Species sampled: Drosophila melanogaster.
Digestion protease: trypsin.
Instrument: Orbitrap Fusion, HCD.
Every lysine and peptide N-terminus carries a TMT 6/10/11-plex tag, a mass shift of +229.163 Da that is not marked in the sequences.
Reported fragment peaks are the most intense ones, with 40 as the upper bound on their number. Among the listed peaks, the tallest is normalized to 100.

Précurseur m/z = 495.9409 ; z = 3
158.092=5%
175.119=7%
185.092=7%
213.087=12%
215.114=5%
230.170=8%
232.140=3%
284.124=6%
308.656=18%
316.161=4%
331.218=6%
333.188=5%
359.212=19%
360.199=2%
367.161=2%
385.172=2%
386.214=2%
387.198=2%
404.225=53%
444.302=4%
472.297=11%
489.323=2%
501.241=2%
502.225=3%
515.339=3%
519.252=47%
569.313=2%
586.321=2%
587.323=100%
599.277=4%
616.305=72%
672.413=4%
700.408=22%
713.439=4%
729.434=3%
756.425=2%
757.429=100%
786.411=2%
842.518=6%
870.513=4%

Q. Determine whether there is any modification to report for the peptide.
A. Negative.

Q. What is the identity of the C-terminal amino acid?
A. Arginine (R)

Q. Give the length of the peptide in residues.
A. 12 amino acid residues.

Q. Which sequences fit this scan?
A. {"EIDIGIPDATGR": "confident"}

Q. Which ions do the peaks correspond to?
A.
b5 757.429
b3 587.323
y6 616.305
y4 404.225
y5 519.252
b4 700.408
b1 359.212
y6²⁺ 308.656
int(PD) 213.087
b2 472.297
cleaved tag 230.170
y1 175.119
int(PD-CO) 185.092
int(PDA) 284.124
a1 331.218
a6 842.518
y3 333.188
y1-NH3 158.092
y2-NH3 215.114
b6 870.513
y3-NH3 316.161
a2 444.302
a4 672.413
y6-NH3 599.277
a5 729.434
y5-NH3 502.225
y2 232.140
y4-NH3 387.198
y5-H2O 501.241
y8 786.411
int(PDAT) 385.172
y4-H2O 386.214
b3-H2O 569.313